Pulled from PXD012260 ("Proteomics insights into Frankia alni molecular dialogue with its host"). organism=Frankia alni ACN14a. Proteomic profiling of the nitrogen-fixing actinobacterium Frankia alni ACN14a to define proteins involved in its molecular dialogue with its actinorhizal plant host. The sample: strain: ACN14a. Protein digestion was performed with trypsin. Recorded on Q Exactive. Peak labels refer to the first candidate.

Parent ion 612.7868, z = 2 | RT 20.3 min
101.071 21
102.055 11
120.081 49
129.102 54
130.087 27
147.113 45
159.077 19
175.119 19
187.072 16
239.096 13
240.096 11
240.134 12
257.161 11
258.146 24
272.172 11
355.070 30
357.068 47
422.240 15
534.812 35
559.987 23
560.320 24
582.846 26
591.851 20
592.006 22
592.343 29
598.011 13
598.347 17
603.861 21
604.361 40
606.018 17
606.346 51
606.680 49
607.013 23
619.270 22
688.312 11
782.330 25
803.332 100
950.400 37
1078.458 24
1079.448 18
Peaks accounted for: {"147.113": "y1", "422.240": "y3", "803.332": "b6", "950.400": "b7", "1078.458": "b8", "129.102": "y1-H2O", "130.087": "y1-NH3", "257.161": "y2-H2O", "258.146": "y2-NH3", "101.071": "Imm-Q", "102.055": "Imm-E", "120.081": "Imm-F"}
ID: WRSEEDFQK
How sure: 0.99
Mods: none
Formula: C54H77N15O18
Bond coverage: 3 of 8
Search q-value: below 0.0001
Source protein: PE-PGRS family protein PE_PGRS54 (FRAAL6064, Q0RCY6)
Residues: 90-98
Species: Frankia alni
Residues whose order the peaks leave open: W1-D6